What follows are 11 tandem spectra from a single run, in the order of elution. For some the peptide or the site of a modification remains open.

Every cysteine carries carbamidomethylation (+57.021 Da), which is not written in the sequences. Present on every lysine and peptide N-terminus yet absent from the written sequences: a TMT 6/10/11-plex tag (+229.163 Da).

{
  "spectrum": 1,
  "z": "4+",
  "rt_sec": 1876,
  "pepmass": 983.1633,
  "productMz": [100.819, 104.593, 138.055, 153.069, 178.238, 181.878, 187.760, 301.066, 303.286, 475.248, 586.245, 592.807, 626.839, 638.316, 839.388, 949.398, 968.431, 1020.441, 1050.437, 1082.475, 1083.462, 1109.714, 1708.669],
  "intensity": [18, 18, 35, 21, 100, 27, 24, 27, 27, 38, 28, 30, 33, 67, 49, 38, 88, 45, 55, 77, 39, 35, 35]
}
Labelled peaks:
949.398 → y7
1020.441 → y8 +A
1050.437 → y21 2+
475.248 → b2 +NM
638.316 → b3 +Y
839.388 → b6 +SGG
968.431 → b7 +E
1082.475 → b8 +N
ID: NMYSGGENVQMN[Deamidated]GDTPHDGGHGGGGGGHADCEELQR as its M+2 isotope - possible / NMYSGGEN[Deamidated]VQMNGDTPHDGGHGGGGGGHADCEELQR as its M+2 isotope - unlikely
Measured neutral mass: 3928.624 Da (M+2 peak)

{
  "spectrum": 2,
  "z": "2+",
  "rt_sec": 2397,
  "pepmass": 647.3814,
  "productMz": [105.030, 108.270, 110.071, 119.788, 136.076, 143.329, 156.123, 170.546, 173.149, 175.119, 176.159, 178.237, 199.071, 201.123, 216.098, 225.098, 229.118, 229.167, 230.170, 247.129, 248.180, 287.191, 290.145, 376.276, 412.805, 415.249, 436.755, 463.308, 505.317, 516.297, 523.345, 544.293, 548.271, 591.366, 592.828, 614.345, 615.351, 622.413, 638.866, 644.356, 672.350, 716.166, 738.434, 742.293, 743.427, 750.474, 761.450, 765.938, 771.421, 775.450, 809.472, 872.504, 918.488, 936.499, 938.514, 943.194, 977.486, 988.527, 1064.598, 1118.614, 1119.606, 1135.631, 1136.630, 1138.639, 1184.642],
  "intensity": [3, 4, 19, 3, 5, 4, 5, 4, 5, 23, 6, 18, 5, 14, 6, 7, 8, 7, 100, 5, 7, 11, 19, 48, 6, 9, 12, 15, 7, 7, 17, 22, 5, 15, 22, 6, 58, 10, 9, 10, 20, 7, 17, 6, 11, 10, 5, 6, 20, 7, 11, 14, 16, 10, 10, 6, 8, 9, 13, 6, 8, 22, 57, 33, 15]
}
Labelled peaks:
376.276 → y1 +K
523.345 → y2 +F
622.413 → y3 +V
750.474 → y4 +Q
287.191 → b1 +G
415.249 → b2 +Q
544.293 → b3 +Q[Deamidated]
672.350 → b4 +Q
771.421 → b5 +V
918.488 → b6 +F
516.297 → a3
644.356 → a4
743.427 → a5
638.866 → prec-NH3 2+
230.170 → whole tag
ID: GQQ[Deamidated]QVFK - confident
Calculated mass: 1292.7494 Da | Intensity explained: 35% | Protein's organism: Felis catus | Measured neutral mass: 1292.748 Da | Residues the ladder does not order: none

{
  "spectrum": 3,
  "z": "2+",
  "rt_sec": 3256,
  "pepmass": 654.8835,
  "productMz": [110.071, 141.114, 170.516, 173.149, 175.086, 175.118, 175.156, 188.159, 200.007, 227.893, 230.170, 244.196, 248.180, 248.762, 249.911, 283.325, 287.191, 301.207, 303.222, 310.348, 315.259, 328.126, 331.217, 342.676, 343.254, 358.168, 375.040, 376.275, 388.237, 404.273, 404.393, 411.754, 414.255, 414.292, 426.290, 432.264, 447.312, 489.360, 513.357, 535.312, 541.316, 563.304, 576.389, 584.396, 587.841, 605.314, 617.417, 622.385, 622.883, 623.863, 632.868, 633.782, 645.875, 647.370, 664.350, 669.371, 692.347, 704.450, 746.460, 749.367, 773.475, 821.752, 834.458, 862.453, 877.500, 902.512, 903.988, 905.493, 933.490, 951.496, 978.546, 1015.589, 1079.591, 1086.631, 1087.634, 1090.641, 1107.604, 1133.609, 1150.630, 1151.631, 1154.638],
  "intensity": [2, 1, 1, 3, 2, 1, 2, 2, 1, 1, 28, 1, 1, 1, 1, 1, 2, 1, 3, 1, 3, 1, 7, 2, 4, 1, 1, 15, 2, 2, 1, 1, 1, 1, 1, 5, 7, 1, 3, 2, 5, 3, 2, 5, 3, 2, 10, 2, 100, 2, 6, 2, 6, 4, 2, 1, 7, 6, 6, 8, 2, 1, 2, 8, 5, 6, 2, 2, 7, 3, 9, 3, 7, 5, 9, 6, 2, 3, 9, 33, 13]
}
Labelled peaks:
376.275 → y1 +K
447.312 → y2 +A
617.417 → y4 +GL
746.460 → y5 +E
877.500 → y6 +M
978.546 → y7 +T
331.217 → b1 +T
432.264 → b2 +T
563.304 → b3 +M
692.347 → b4 +E
749.367 → b5 +G
862.453 → b6 +L
933.490 → b7 +A
414.255 → b2-H2O
303.222 → a1
404.273 → a2
535.312 → a3
664.350 → a4
834.458 → a6
905.493 → a7
645.875 → prec-H2O 2+
230.170 → whole tag
ID: TTMEGLAK - confident
Calculated mass: 1307.7525 Da | Intensity explained: 33% | Protein's organism: Felis catus | Measured neutral mass: 1307.752 Da | Specificity: one end was not made by the enzyme | Residues the ladder does not order: none

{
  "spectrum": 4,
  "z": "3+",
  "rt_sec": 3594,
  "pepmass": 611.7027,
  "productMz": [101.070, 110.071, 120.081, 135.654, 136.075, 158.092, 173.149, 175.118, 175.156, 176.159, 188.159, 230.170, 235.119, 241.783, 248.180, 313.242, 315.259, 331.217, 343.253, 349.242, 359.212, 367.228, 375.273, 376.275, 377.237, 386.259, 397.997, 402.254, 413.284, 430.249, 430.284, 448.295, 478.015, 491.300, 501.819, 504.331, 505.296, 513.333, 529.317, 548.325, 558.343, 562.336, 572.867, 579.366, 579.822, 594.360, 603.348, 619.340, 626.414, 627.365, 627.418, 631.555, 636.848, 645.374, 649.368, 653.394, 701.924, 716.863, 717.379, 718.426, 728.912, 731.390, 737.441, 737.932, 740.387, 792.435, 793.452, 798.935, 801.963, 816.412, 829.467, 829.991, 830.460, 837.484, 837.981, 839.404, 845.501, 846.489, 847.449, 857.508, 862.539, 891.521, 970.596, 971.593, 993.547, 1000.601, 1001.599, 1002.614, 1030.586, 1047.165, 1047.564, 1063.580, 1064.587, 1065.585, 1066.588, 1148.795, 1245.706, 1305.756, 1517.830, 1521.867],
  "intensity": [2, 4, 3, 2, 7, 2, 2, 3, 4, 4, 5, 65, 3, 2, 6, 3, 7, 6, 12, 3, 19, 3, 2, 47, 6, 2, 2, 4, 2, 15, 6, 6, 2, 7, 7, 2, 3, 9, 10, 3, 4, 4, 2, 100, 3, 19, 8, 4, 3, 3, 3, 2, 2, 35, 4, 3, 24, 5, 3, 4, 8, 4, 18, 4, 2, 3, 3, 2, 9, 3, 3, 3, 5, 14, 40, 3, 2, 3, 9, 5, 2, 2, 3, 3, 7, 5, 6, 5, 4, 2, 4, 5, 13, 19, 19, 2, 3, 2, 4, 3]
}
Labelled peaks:
376.275 → y1 +K
491.300 → y2 +D
548.325 → y3 +G
645.374 → y4 +P
501.819 → y5 2+ +K
653.394 → y8 2+ +FGV
701.924 → y9 2+ +P
737.441 → y10 2+ +A
359.212 → b1 +E
430.249 → b2 +A
731.390 → b5 +PFG
830.460 → b6 +V
594.360 → b7 2+ +K
728.912 → b10 2+ +PGD
627.365 → y4-H2O
331.217 → a1
402.254 → a2
120.081 → immonium F
230.170 → whole tag
ID: EAPFGVKPGDK as its M+1 isotope - confident
Calculated mass: 1831.0812 Da | Intensity explained: 37% | Protein's organism: Felis catus | Measured neutral mass: 1832.086 Da (M+1 peak) | Residues the ladder does not order: F4-G5

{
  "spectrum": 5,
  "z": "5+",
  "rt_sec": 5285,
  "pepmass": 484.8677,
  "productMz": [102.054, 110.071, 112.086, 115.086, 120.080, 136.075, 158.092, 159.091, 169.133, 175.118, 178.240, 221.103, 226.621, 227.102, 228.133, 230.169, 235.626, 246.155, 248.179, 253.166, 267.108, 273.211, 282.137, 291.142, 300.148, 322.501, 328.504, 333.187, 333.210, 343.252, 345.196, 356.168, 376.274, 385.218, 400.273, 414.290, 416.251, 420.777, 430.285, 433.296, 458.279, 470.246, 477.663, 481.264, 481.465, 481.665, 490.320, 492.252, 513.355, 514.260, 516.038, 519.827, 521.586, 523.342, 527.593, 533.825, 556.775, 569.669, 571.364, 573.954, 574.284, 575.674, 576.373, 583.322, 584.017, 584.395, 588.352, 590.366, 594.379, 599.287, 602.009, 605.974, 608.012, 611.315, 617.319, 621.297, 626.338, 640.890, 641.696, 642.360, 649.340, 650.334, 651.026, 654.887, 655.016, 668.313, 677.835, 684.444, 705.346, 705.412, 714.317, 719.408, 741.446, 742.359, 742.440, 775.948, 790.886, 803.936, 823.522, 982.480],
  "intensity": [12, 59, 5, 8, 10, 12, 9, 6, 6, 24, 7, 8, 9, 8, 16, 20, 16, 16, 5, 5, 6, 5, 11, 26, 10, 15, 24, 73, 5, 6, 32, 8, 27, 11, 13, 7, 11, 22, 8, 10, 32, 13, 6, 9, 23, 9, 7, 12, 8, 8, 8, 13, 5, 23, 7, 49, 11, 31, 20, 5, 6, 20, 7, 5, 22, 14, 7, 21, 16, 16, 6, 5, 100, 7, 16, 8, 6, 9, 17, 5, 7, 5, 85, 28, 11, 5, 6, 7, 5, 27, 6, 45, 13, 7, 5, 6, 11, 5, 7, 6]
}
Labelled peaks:
175.118 → y1 +R
246.155 → y2 +A
333.187 → y3 +S
470.246 → y4 +H
235.626 → y4 2+
599.287 → y5 +E
300.148 → y5 2+
714.317 → y6 +N[Deamidated]
492.252 → y8 2+ +LR
328.504 → y8 3+
556.775 → y9 2+ +E
621.297 → y10 2+ +E
677.835 → y11 2+ +L
742.359 → y12 2+ +E
790.886 → y13 2+ +P
527.593 → y13 3+
617.319 → y15 3+ +LR
655.016 → y16 3+ +L
345.196 → b1 +D
458.279 → b2 +I
571.364 → b3 +L
684.444 → b4 +L
420.777 → b5 2+ +R
533.825 → b7 2+ +PE
590.366 → b8 2+ +L
654.887 → b9 2+ +E
719.408 → b10 2+ +E
775.948 → b11 2+ +L
569.669 → b12 3+ +R
608.012 → b13 3+ +N[Deamidated]
651.026 → b14 3+ +E
158.092 → y1-NH3
226.621 → y4-H2O 2+
291.142 → y5-H2O 2+
823.522 → b5-NH3
430.285 → a2
481.264 → prec-H2O 5+
481.465 → prec-NH3 5+
227.102 → PE internal
267.108 → EH internal
385.218 → LRN[Deamidated] internal
514.260 → ELRN[Deamidated] internal
102.054 → immonium E
110.071 → immonium H
112.086 → immonium R-NH3
230.169 → whole tag
481.665 → prec-NH3 5+ 13C
ID: DILLRPELEELRN[Deamidated]EHSAR - probable / DILLRPELEELR[Deamidated]NEHSAR - unlikely
Localization is not certain.
Calculated mass: 2419.3022 Da | Intensity explained: 66% | Measured neutral mass: 2419.302 Da | Residues the ladder does not order: none

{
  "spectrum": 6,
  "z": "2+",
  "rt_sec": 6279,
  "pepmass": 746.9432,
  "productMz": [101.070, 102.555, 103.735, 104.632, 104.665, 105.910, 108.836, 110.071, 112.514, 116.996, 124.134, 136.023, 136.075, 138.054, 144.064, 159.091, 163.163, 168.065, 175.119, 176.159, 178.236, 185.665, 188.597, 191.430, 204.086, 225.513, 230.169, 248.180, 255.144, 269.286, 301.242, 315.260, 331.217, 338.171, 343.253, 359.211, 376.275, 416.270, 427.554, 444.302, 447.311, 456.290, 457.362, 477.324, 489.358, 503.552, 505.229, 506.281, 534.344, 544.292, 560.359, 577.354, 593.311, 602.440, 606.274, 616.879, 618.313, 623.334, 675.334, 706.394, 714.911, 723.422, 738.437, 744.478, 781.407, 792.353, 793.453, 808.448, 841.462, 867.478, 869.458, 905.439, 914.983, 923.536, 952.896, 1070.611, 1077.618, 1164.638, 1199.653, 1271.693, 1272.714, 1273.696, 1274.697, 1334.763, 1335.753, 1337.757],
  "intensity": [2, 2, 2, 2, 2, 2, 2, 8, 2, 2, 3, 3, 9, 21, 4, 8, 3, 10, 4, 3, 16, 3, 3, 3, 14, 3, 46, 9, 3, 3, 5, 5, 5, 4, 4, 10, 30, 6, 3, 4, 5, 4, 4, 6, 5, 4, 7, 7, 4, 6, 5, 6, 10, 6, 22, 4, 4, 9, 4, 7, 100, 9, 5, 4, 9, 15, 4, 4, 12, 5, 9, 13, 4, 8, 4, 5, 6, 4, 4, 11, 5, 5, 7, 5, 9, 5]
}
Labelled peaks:
376.275 → y1 +K
447.311 → y2 +A
534.344 → y3 +S
738.437 → y5 +GF
867.478 → y6 +Q[Deamidated]
1077.618 → y8 +PI
1164.638 → y9 +S
416.270 → b2 +VS
301.242 → a1
230.169 → whole tag
ID: VSPIQ[Deamidated]GFSAK - probable
Calculated mass: 1491.8703 Da | Intensity explained: 17% | Protein's organism: Felis catus | Measured neutral mass: 1491.872 Da | Residues the ladder does not order: P3-I4, G6-F7

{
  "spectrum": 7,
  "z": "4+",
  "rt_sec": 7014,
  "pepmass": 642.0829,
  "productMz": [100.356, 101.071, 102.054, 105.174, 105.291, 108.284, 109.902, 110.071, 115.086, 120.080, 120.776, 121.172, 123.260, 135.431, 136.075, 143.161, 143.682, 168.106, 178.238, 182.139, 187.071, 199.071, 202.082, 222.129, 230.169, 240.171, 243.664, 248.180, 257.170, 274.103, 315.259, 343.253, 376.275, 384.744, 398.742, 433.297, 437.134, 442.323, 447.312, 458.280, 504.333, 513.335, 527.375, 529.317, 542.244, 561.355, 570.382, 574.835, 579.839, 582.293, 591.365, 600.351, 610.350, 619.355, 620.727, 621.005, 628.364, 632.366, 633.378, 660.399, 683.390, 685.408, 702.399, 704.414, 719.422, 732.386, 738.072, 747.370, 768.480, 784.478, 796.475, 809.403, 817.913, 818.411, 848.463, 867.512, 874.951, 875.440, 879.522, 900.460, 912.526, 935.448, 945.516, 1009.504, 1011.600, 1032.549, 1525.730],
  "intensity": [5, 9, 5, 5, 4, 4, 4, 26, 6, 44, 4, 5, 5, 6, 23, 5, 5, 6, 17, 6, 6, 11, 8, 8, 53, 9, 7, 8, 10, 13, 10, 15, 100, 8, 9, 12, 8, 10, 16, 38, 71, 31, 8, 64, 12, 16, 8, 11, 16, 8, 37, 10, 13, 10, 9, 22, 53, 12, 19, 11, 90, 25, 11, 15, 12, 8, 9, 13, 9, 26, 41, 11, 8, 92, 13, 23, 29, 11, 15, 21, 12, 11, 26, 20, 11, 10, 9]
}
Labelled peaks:
376.275 → y1 +K
504.333 → y2 +Q
591.365 → y3 +S
719.422 → y4 +Q
848.463 → y5 +E
945.516 → y6 +P
1032.549 → y7 +S
458.280 → b2 +EV
529.317 → b3 +A
683.390 → b5 +PG
796.475 → b6 +L
867.512 → b7 +A
702.399 → y4-NH3
768.480 → a6
274.103 → SEG internal
101.071 → immonium Q
102.054 → immonium E
120.080 → immonium F
230.169 → whole tag
ID: EVAPGLASEGMFNSPEQSQK as its M+1 isotope - confident
Calculated mass: 2563.2994 Da | Intensity explained: 43% | Protein's organism: Felis catus | Measured neutral mass: 2564.302 Da (M+1 peak) | Residues the ladder does not order: E1-V2, P4-G5, S8-N13

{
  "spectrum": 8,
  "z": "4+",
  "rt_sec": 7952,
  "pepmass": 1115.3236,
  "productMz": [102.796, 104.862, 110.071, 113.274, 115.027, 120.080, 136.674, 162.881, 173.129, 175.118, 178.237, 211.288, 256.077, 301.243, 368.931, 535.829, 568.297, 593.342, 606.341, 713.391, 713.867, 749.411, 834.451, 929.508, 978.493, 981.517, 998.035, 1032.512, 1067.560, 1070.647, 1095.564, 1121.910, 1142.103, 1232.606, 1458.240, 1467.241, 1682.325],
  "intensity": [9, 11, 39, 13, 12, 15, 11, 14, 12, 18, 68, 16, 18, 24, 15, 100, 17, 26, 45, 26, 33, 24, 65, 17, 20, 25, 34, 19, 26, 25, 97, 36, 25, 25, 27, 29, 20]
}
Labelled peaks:
175.118 → y1 +R
713.391 → y7
1070.647 → y8 +K
535.829 → y8 2+
593.342 → y9 2+ +D
998.035 → y16 2+
606.341 → b3 +VYN
834.451 → b5 +LD
981.517 → b6 +F
1095.564 → b7 +N
713.867 → b10 2+ +PPH
1458.240 → y25-NH3 2+
301.243 → a1
568.297 → PPHVH internal
110.071 → immonium H
120.080 → immonium F
ID: VYNLDFNPPHVHGIDDITGEPLVQQEDDKPEAVAAR as its M+1 isotope - likely
Measured neutral mass: 4457.265 Da (M+1 peak)

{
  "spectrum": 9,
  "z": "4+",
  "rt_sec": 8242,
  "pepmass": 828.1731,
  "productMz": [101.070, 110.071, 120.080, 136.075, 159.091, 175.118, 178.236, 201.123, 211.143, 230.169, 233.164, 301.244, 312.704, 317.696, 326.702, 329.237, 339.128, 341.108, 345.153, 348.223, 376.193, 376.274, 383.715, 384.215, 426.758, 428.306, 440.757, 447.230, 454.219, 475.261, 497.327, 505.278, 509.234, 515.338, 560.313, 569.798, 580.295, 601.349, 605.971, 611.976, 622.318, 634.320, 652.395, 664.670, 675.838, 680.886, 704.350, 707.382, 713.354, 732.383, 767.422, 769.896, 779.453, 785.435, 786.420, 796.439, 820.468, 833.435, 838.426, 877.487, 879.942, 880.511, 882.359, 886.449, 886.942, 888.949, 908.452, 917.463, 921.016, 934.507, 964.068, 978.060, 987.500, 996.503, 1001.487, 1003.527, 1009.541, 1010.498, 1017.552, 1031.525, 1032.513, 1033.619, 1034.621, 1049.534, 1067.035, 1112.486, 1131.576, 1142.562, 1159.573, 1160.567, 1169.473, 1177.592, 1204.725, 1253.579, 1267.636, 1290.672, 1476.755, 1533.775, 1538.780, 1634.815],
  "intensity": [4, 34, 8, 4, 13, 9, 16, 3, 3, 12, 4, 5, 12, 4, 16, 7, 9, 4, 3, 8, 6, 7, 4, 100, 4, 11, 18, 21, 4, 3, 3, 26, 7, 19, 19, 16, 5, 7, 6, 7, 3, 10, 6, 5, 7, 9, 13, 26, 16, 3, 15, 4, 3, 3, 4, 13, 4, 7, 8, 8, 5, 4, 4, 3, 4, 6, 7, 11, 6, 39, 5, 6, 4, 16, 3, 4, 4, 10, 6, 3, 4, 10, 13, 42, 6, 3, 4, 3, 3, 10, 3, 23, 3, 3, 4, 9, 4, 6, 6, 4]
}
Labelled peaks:
175.118 → y1 +R
376.193 → y3 +SN
447.230 → y4 +A
560.313 → y5 +I
707.382 → y6 +F
820.468 → y7 +L
877.487 → y8 +G
934.507 → y9 +G
1049.534 → y10 +N[Deamidated]
1177.592 → y11 +Q
1290.672 → y12 +I
1476.755 → y13 +W
1533.775 → y14 +G
1634.815 → y15 +T
886.449 → y16 2+ +H
329.237 → b1 +V
428.306 → b2 +V
515.338 → b3 +S
652.395 → b4 +H
326.702 → b4 2+
767.422 → b5 +D
384.215 → b5 2+
880.511 → b6 +L
440.757 → b6 2+
1009.541 → b7 +E
505.278 → b7 2+
569.798 → b8 2+ +E
1267.636 → b9 +E
634.320 → b9 2+
713.354 → b11 2+ +TG
1538.780 → b12 +L
769.896 → b12 2+
838.426 → b13 2+ +H
888.949 → b14 2+ +T
917.463 → b15 2+ +G
611.976 → b15 3+
1010.498 → b16 2+ +W
1067.035 → b17 2+ +I
1031.525 → y10-H2O
1032.513 → y10-NH3
1159.573 → y11-H2O
1160.567 → y11-NH3
580.295 → y11-H2O 2+
497.327 → b3-H2O
317.696 → b4-H2O 2+
675.838 → b10-H2O 2+
704.350 → b11-H2O 2+
879.942 → b14-H2O 2+
908.452 → b15-H2O 2+
1001.487 → b16-H2O 2+
301.244 → a1
345.153 → TGW internal
101.070 → immonium Q
110.071 → immonium H
120.080 → immonium F
159.091 → immonium W
230.169 → whole tag
ID: VVSHDLEEETGLHTGWIQN[Deamidated]GGLFIASNR - confident
Calculated mass: 3308.6629 Da | Intensity explained: 74% | Protein's organism: Felis catus | Measured neutral mass: 3308.663 Da | Residues the ladder does not order: T10-G11, S26-N27

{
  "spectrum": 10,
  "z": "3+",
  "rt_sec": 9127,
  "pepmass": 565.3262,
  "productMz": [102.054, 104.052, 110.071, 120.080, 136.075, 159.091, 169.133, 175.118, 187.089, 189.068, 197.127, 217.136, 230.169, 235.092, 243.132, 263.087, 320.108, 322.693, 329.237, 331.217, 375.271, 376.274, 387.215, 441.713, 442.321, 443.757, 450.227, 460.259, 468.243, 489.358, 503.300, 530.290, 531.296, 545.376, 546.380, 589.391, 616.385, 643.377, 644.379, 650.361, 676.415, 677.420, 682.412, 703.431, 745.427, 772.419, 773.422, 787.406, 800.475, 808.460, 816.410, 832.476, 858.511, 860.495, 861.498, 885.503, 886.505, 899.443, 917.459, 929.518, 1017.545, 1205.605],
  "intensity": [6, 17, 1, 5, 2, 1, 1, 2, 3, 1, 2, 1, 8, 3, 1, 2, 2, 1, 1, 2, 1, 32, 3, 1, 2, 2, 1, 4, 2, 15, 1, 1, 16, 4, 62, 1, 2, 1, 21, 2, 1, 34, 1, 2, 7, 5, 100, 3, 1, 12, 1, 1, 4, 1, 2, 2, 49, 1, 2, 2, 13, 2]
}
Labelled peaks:
376.274 → y1 +K
489.358 → y2 +L
546.380 → y3 +G
677.420 → y4 +M
808.460 → y5 +M
331.217 → b1 +T
460.259 → b2 +E
531.296 → b3 +A
644.379 → b4 +L
773.422 → b5 +E
886.505 → b6 +I
1017.545 → b7 +M
1205.605 → b9 +MG
503.300 → a3
616.385 → a4
745.427 → a5
858.511 → a6
189.068 → MG internal
235.092 → MM-CO internal
243.132 → LE internal
263.087 → MM internal
320.108 → MMG internal
102.054 → immonium E
104.052 → immonium M
230.169 → whole tag
ID: TEALEIMMGLK - confident
Calculated mass: 1692.9560 Da | Intensity explained: 86% | Protein's organism: Felis catus | Measured neutral mass: 1692.957 Da | Specificity: one end was not made by the enzyme | Residues the ladder does not order: none

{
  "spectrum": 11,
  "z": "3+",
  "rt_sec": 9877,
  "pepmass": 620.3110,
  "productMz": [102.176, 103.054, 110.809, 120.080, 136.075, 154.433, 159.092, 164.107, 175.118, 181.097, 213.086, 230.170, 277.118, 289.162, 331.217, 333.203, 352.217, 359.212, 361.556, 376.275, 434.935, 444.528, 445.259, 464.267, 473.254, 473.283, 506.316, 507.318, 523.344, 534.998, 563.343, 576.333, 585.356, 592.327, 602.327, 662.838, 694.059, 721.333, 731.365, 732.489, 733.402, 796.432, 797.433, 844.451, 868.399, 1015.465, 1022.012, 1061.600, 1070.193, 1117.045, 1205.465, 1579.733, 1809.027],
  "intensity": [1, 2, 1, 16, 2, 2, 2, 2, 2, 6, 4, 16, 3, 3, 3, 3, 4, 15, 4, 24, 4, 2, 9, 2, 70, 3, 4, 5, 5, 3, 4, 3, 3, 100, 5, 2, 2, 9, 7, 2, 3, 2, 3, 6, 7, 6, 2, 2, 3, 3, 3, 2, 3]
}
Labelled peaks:
175.118 → y1 +R
289.162 → y3 +GG
473.283 → y5 +AL
602.327 → y6 +E
731.365 → y7 +E
844.451 → y8 +I
721.333 → b4
868.399 → b5 +F
1015.465 → b6 +F
120.080 → immonium F
230.170 → whole tag
ID: N[Deamidated]NFDFFIEEALGGR - possible / NN[Deamidated]FDFFIEEALGGR - possible
Localization is not certain.
Protein's organism: Felis catus | Measured neutral mass: 1857.911 Da

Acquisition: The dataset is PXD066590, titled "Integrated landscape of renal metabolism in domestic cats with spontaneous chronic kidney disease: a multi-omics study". Source organism: Felis catus. Experimental condition: material: kidney cortex. The proteins had been digested by trypsin. The data come from Orbitrap Fusion Lumos.